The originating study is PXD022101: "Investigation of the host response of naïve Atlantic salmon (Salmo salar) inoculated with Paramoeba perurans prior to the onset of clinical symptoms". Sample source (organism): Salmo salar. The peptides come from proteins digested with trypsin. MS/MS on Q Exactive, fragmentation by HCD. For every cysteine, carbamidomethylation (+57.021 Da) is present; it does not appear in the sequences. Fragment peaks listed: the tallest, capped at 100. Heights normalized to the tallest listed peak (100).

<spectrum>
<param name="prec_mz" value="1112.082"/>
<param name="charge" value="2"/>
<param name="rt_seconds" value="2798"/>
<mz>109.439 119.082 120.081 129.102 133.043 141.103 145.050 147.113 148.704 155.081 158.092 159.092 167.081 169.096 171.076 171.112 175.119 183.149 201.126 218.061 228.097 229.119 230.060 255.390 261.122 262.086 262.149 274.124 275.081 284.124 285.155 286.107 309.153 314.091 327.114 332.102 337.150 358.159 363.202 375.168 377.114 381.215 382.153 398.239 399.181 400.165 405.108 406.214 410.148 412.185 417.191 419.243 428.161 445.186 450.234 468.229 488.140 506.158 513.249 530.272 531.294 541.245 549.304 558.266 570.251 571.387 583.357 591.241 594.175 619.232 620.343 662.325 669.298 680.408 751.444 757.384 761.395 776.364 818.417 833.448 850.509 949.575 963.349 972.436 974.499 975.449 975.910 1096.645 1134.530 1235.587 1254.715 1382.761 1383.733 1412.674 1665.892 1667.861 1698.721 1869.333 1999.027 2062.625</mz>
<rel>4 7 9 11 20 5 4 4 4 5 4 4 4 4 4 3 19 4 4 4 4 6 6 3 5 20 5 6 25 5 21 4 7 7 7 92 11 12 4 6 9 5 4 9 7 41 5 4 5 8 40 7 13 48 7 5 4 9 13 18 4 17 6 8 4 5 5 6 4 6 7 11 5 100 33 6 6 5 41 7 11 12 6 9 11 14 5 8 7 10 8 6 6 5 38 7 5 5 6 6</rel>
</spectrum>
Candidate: CNGLLPADQSAFVVAPPTPLR (firm)
PTMs: only the fixed ones; Molecular formula: C99H159N27O29S; Monoisotopic mass: 2222.1518 Da; Intensity explained: 54%; Bonds covered: 13 of 20; Organism: Salmo salar; Residues the ladder does not order: C1-N2, P6-D8, S10-A11, P17-L20
Explained peaks: 120.081 (Imm-F), 133.043 (a1), 141.103 (internal PA-CO), 158.092 (y1-NH3), 169.096 (internal PA), 171.112 (internal GL), 175.119 (y1), 275.081 (b2), 284.124 (internal PAD), 285.155 (internal NGL), 314.091 (b3-H2O), 332.102 (b3), 398.239 (internal NGLL), 412.185 (internal PADQ), 417.191 (a4), 428.161 (b4-NH3), 445.186 (b4), 530.272 (a5), 541.245 (b5-NH3), 558.266 (b5), 570.251 (internal PADQSA), 583.357 (y5), 680.408 (y6), 751.444 (y7), 833.448 (y16++), 850.509 (y8), 949.575 (y9), 1096.645 (y10), 1254.715 (y12), 1382.761 (y13), 1665.892 (y16)